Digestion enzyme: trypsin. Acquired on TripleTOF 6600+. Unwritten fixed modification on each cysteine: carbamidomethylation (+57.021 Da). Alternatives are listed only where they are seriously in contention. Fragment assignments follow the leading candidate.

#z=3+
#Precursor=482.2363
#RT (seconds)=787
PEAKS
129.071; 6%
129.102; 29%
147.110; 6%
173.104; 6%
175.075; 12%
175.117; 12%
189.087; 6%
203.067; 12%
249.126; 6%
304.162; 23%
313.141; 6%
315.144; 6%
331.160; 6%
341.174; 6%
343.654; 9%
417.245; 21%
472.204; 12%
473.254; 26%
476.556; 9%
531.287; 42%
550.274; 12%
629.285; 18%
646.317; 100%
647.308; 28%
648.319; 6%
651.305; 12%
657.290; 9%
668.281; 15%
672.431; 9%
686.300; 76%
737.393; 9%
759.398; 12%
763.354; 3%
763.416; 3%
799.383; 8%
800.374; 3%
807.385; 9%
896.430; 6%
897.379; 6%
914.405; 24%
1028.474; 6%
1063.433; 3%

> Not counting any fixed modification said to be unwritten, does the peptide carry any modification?
Modifications to report: none.

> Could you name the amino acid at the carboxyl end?
R, that is, arginine.

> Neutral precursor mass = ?
By the relation M = (m/z − 1.00728) × 3, M is 1443.687 Da.

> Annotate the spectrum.
175.117 y1 | 304.162 y2 | 417.245 y3 | 531.287 y4 | 646.317 y5 | 759.398 y6 | 203.067 b2 | 331.160 b3 | 686.300 b6 | 343.654 b6²⁺ | 799.383 b7 | 914.405 b8 | 629.285 y5-NH3 | 315.144 y5-NH3²⁺ | 668.281 b6-H2O | 897.379 b8-NH3 | 476.556 p-NH3³⁺ | 472.204 ELDN internal

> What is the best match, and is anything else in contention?
DSKPEELDNLER (near certain, 99%)

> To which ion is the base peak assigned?
m/z 646.317: y5, the last 5 residues (DNLER), charge 1+.

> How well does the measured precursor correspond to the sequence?
The expected m/z is 482.2353, making the error +2.0 ppm.